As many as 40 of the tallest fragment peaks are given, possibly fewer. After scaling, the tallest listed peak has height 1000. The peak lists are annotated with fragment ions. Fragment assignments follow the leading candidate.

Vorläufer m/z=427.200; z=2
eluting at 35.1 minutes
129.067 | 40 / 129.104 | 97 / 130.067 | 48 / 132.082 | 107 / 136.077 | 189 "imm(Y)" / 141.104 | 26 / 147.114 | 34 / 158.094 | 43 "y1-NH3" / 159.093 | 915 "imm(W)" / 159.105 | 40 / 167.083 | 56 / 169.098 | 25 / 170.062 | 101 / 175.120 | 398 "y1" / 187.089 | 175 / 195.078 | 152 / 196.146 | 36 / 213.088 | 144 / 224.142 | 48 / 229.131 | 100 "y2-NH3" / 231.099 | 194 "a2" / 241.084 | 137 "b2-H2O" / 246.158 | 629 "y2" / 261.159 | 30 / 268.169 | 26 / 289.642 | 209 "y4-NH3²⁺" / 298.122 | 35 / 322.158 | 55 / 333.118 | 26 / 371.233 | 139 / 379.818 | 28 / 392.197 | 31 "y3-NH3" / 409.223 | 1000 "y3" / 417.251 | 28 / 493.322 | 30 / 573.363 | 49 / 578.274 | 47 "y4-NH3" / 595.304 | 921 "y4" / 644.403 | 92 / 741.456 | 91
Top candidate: EEWYAR
Confidence: 95%
Elemental formula: C39H52N10O12 | Theoretical neutral mass: 852.3766 Da | Observed mass: 852.385 Da | Order not fixed by the main ion series: none

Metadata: In terms of species, the sample is from Homo sapiens. The proteins underwent trypsin digestion. MS2 fragmentation method: HCD.